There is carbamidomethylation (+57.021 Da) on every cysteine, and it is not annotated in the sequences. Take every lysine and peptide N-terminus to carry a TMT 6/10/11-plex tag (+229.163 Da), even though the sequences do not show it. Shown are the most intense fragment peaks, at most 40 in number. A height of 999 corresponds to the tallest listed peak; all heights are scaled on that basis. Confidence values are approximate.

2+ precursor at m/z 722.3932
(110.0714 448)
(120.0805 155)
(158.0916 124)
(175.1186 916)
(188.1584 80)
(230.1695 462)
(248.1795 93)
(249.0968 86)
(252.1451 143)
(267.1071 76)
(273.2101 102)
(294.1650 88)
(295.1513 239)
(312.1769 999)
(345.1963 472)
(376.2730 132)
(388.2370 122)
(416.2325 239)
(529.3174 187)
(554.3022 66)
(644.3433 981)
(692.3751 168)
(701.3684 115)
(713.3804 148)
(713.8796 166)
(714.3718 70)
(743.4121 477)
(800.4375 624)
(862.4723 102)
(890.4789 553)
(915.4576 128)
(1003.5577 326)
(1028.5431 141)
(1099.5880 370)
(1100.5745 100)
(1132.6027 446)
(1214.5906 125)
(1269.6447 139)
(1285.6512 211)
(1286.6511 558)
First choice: DALDVFIEHR
Confidence: 99%
Modified residues: only the fixed ones
Explained intensity: 82%
Bonds covered: 9 of 9
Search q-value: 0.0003
Source protein: MCM N-terminal domain-containing protein (A0A8V0X5A6)
Protein positions: 96-105
Assigned peaks:
y1: 175.1186
y2: 312.1769
y4: 554.3022
y5: 701.3684
y6: 800.4375
y7: 915.4576
y8: 1028.5431
y9: 1099.5880
b1: 345.1963
b2: 416.2325
b3: 529.3174
b4: 644.3433
b5: 743.4121
b6: 890.4789
b7: 1003.5577
b8: 1132.6027
y1-NH3: 158.0916
y2-H2O: 294.1650
y2-NH3: 295.1513
a2: 388.2370
prec-H2O(2+): 713.3804
prec-NH3(2+): 713.8796
EH-H2O internal: 249.0968
EH internal: 267.1071
imm. H: 110.0714
imm. F: 120.0805
cleaved tag: 230.1695

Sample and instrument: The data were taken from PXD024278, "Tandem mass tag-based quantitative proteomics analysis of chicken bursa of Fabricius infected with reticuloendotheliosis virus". The specimen is from Gallus gallus. Conditions of this sample: strain: specific-pathogen-free chicken; material: bursa of Fabricius; fraction: 5. The digest was prepared with trypsin. Fragmentation: HCD; instrument: Q Exactive Plus.